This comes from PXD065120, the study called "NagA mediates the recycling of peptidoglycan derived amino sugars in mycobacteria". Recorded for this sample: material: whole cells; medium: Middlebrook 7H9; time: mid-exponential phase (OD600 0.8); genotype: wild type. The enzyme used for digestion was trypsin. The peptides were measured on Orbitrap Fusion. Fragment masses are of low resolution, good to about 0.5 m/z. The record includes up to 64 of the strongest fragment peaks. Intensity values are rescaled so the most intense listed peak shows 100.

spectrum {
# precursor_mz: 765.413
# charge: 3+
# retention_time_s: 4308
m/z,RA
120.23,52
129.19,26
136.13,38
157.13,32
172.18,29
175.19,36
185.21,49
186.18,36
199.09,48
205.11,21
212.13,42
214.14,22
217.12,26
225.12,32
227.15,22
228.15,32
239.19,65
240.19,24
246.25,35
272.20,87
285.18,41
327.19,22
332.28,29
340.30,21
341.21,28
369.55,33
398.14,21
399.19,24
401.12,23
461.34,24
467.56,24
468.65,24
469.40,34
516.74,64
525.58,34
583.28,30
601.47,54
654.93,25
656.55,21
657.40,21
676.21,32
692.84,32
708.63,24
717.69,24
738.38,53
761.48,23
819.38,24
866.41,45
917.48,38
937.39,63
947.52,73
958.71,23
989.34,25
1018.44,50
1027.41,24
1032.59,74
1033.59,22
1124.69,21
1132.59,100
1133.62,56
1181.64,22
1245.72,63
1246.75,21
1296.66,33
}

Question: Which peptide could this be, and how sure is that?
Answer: RALEYATGLGVLIAQHAEEPR
Assignment confidence: high

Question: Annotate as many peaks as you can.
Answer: 129.19 [a1], 136.13 [imm. Y], 157.13 [y1-H2O], 175.19 [y1], 228.15 [b2], 272.20 [y2], 341.21 [b3], 401.12 [y3], 469.40 [y8²⁺], 516.74 [b10²⁺], 601.47 [y5], 738.38 [y6], 866.41 [y7], 937.39 [y8], 947.52 [b18²⁺], 1032.59 [b10], 1033.59 [b10 13C]